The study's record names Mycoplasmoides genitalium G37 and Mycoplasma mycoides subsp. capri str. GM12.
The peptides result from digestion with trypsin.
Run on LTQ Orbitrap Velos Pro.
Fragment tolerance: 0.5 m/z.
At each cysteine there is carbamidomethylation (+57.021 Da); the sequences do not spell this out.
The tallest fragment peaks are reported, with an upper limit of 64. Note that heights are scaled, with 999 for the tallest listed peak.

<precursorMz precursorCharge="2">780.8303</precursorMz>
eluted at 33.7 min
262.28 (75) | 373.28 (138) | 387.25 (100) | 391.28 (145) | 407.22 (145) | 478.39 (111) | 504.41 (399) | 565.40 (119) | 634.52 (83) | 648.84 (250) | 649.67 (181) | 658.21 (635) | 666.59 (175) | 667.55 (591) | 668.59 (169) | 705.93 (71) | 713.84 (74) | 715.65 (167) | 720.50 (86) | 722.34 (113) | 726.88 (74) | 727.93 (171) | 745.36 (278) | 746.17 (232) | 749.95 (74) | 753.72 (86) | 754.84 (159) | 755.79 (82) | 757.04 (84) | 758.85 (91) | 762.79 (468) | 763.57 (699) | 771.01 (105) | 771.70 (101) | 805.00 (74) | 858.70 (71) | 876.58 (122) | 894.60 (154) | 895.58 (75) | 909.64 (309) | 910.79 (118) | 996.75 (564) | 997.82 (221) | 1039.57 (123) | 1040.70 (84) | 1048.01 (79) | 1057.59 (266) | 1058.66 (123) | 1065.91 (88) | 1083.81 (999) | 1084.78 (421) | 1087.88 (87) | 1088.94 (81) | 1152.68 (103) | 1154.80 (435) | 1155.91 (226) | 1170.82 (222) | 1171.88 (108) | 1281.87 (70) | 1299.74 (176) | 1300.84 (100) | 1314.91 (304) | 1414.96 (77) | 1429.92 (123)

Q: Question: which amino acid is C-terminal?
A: K (lysine).

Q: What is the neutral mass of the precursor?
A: 1559.646 Da = 2 × (m/z − 1.00728).

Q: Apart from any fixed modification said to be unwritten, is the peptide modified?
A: None.

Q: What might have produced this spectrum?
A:
1. MDCASSELYLEDK - 99%

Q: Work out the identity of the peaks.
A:
y2: 262.28
y4: 504.41
y5: 667.55
y7: 909.64
y8: 996.75
y9: 1083.81
y10: 1154.80
y11: 1314.91
y11(2+): 658.21
y12: 1429.92
y12(2+): 715.65
b3: 407.22
b4: 478.39
b5: 565.40
b8: 894.60
b9: 1057.59
b10: 1170.82
b11: 1299.74
b12: 1414.96
y3-H2O: 373.28
b8-H2O: 876.58
b9-H2O: 1039.57
b10-H2O: 1152.68
b11-H2O: 1281.87
y6-NH3 or b7-H2O: 763.57
y5 13C: 668.59
b8 13C: 895.58
y7 13C: 910.79
y8 13C: 997.82
b9-H2O 13C: 1040.70
b9 13C: 1058.66
y9 13C: 1084.78
y10 13C: 1155.91
b10 13C: 1171.88
b11 13C: 1300.84